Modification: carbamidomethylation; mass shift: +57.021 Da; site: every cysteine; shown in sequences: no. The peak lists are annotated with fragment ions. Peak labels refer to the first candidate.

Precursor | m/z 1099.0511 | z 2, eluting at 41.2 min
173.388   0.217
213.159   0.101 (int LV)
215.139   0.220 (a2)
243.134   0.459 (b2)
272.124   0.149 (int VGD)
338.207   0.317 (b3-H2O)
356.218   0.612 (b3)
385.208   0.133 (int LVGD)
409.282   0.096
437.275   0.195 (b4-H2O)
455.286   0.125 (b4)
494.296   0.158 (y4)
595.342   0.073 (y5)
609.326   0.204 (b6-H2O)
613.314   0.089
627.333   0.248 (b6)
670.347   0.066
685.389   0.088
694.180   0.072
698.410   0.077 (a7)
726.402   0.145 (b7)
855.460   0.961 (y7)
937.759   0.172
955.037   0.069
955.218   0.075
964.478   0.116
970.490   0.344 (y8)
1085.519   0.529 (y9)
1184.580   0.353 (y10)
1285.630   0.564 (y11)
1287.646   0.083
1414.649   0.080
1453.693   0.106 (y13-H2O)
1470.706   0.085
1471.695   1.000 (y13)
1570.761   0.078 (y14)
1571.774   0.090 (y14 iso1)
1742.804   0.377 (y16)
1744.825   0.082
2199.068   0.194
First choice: EILVGDVGQ(+0.98)TVDDPYTTFVK
ID confidence: 0.98
Modified residues: deamidation on Q9 | Formula: C99H153N21O35 | Explained intensity: 83% | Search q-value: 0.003 | Protein's organism: Mus musculus | Residues whose order the peaks leave open: E1-I2, G5-D6, G8-Q9, P14-Y15, T17-K20

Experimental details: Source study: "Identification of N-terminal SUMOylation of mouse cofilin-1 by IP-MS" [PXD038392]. Species of origin: Mus musculus. The sample: strain: Neuro-2a; material: cells; time: 24 h post transfection; medium: DMEM high glucose with 10% FBS; extract: anti-cofilin-1 immunoprecipitate, trypsin digest. Digestion enzyme: trypsin. The experiment used Q Exactive HF as its mass spectrometer.